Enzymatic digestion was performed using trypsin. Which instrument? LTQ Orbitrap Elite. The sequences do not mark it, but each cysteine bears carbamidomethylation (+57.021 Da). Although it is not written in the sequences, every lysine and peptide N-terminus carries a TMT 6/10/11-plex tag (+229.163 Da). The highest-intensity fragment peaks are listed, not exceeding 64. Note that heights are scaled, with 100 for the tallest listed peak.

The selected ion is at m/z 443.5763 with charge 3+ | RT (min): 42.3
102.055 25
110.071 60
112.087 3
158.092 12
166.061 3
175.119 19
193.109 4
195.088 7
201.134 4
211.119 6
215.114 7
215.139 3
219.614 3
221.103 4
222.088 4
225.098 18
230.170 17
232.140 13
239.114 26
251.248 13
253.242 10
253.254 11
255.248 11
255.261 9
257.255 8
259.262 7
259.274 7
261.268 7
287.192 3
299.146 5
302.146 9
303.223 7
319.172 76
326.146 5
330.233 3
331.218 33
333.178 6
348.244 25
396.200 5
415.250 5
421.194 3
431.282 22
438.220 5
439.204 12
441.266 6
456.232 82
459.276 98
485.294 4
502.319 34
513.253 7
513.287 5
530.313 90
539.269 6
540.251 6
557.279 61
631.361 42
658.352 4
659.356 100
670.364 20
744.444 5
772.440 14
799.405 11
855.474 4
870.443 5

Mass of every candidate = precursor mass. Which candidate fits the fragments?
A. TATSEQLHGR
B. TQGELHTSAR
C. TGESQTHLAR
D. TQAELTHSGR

TQAELTHSGR, listed as D.

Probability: 0.99
Ions assigned: y1 175.12, y2 232.14, y3 319.17, y4 456.23, y5 557.28, y6 670.36, y7 799.41, y8 870.44, b1 331.22, b2 459.28, b3 530.31, b4 659.36, b5 772.44, y1-NH3 158.09, y2-NH3 215.11, y3-NH3 302.15, y4-H2O 438.22, y4-NH3 439.20, y4-H2O²⁺ 219.61, y5-H2O 539.27, y5-NH3 540.25, b2-H2O 441.27, b3-NH3 513.29, b6-H2O 855.47, a1 303.22, a2 431.28, a3 502.32, a4 631.36, a5 744.44, internal TH-CO 211.12, internal LT 215.14, internal TH-H2O 221.10, internal HS 225.10, internal TH 239.11, internal THS 326.15, immonium E 102.06, immonium H 110.07, immonium R-NH3 112.09, intact tag 230.17